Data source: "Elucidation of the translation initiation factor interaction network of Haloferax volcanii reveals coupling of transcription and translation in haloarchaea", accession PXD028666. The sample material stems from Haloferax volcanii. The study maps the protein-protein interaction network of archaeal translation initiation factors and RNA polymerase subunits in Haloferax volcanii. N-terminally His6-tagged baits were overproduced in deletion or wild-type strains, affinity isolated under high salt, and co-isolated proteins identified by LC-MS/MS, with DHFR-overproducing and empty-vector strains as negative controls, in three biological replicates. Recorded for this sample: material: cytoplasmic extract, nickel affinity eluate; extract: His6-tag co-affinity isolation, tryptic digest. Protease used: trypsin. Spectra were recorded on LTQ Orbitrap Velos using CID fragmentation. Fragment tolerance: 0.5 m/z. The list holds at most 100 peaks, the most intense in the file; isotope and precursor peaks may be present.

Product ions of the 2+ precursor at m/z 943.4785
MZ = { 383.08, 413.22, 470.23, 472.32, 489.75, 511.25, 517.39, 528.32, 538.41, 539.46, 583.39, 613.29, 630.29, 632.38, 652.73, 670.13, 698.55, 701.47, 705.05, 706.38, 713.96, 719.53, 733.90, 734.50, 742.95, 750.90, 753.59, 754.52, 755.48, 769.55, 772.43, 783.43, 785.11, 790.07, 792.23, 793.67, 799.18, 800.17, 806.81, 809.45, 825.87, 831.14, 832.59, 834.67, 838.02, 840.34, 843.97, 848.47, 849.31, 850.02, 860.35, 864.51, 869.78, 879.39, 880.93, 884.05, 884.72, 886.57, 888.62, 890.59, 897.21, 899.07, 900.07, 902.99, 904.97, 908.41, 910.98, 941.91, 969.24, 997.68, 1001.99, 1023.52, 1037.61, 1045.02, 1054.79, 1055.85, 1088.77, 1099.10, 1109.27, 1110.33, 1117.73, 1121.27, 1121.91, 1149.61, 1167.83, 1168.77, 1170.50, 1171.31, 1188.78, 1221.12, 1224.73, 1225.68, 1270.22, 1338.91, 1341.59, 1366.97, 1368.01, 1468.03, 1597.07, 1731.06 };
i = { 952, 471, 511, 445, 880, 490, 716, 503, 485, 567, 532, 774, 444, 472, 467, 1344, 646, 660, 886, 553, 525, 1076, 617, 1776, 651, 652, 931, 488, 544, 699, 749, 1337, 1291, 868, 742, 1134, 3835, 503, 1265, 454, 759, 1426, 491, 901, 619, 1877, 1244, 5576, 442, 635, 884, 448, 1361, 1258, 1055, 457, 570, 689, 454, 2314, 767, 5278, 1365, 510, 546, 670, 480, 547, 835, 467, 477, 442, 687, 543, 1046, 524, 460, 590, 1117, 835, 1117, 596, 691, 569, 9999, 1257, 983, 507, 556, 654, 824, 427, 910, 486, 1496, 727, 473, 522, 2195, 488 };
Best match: AVLGELDARELGNEEVTA
Reliability: very high
Could also be: none
Elemental formula: C79H132N22O31 | Calculated monoisotopic mass: 1884.9429 Da | Backbone bonds with an ion: 10 of 17 | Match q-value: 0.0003 | From protein: CTP synthase (pyrG, A0A8T5C8X1) | Organism: Haloferax volcanii
Ion assignments: y7 = 719.53, y8 = 832.59, y10 = 1117.73, y11 = 1188.78, b6 = 583.39, b7 = 698.55, b8 = 769.55, b10 = 1054.79, b11 = 1167.83, b12 = 1224.73, b13 = 1338.91, b13²⁺ = 670.13, b14 = 1468.03, b14²⁺ = 734.50, b15 = 1597.07, b15²⁺ = 799.18, b16²⁺ = 848.47, y7-H2O = 701.47, b10-NH3 = 1037.61, b17²⁺ or y17-H2O²⁺ = 899.07, b10 13C = 1055.85, b11 13C = 1168.77, b12 13C = 1225.68